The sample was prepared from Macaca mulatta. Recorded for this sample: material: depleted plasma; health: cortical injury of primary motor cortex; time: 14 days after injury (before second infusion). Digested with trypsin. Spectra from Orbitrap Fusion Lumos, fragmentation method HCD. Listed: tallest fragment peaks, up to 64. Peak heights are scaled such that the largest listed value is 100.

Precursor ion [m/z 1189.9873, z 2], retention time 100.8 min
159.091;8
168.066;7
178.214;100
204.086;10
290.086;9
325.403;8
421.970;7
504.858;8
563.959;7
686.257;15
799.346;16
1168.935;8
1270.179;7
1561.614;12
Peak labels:
- 686.257: b6
- 799.346: b7
- 1561.614: b14
- 159.091: immonium W
Match: SHSDQMLTC(+57.02)NSDGQWTYTTF (prob. 60%)